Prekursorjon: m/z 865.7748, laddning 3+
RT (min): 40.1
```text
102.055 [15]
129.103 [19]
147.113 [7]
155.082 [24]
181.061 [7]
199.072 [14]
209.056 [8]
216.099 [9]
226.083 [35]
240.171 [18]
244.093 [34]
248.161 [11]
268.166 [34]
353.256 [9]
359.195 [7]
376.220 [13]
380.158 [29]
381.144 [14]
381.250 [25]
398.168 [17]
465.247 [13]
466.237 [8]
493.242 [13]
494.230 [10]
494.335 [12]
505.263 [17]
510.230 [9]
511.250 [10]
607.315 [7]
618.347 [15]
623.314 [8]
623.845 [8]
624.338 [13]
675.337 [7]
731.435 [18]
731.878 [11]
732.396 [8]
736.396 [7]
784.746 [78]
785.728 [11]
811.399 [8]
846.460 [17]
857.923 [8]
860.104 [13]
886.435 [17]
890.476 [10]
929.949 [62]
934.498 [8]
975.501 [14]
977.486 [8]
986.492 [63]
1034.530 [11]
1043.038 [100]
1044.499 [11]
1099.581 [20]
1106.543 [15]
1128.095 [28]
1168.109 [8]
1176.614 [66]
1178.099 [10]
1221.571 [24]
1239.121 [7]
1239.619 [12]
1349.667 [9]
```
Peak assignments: y1 = 147.113, y2 = 248.161, y3 = 376.220, y4 = 505.263, y5 = 618.347, y6 = 731.435, y7 = 846.460, y8 = 975.501, y9 = 1106.543, y10 = 1221.571, y11 = 1349.667, y11^2 = 675.337, y12^2 = 731.878, y14^2 = 857.923, y15^2 = 886.435, y16^2 = 929.949, y17^2 = 986.492, y18^2 = 1043.038, y19^2 = 1099.581, y20^2 = 1128.095, y21^2 = 1176.614, y21^3 = 784.746, b2 = 244.093, b4 = 398.168, b5 = 511.250, b6 = 624.338, y1-H2O = 129.103, y3-NH3 = 359.195, y17-H2O^2 = 977.486, y18-NH3^2 = 1034.530, y21-NH3^2 = 1168.109, b2-H2O = 226.083, b4-H2O = 380.158, b4-NH3 = 381.144, b5-H2O = 493.242, b5-NH3 = 494.230, b6-NH3 = 607.315, a1 = 102.055, a2 = 216.099, precursor-NH3^3 = 860.104, PG internal = 155.082, PGI internal = 268.166, PGIL internal = 381.250, PGILI internal = 494.335
Sequence: ENPGILISGHDLKDMEDLLEQTK
ID confidence: 99%
Lower-ranked matches: none in contention
Calculated mass: 2594.2898 Da
Share of listed intensity explained: 84%
Protein match: Hydroxylamine reductase (hcp, Q6LZA9)
Location: 233-255
Order not shown by the fragments: E1-N2, H10-D11

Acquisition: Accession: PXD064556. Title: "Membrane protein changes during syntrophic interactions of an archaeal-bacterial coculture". Species listed for the study: Nitratidesulfovibrio vulgaris str. Hildenborough and Methanococcus maripaludis S2. Recorded for this sample: treatment: monoculture; material: whole cells; medium: CCMA medium, anaerobic, 37 °C; time: stationary phase. The proteins were cleaved with trypsin. These are HCD spectra acquired on Orbitrap Exploris 480.